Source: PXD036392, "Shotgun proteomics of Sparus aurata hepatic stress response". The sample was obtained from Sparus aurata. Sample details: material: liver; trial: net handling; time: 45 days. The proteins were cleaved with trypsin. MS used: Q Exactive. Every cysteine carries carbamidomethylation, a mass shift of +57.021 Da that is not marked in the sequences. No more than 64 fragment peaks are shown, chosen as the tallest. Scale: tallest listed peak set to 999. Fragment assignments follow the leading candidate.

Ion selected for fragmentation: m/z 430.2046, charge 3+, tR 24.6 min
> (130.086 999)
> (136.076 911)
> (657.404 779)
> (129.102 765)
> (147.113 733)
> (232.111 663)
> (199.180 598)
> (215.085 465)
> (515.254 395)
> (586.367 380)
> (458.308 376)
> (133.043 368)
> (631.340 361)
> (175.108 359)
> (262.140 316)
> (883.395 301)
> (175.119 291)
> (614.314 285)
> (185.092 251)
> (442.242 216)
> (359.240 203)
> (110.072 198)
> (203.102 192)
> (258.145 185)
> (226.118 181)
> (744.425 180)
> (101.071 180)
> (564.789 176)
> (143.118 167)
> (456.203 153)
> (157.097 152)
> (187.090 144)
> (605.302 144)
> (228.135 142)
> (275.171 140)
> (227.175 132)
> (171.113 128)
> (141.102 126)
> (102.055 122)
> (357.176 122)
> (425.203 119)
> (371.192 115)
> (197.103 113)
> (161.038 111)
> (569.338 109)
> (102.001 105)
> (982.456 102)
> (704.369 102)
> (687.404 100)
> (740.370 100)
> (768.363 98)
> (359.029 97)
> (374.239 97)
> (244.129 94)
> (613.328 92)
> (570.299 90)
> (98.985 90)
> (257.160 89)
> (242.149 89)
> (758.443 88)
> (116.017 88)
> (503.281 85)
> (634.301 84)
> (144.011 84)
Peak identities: {"147.113": "y1 +K", "262.140": "y2 +D", "425.203": "y3 +Y", "515.254": "y8(2+)", "564.789": "y9(2+) +V", "129.102": "y1-H2O", "130.086": "y1-NH3", "244.129": "y2-H2O", "456.203": "b4-NH3", "133.043": "a1", "232.111": "a2", "442.242": "int(GRVE)", "102.055": "imm(E)", "136.076": "imm(Y)"}
Proposed sequence: CVGRVEYYDK - 0.99
Precursor error: +0.2 ppm | Share of listed intensity explained: 39% | Bond coverage: 5 of 9 | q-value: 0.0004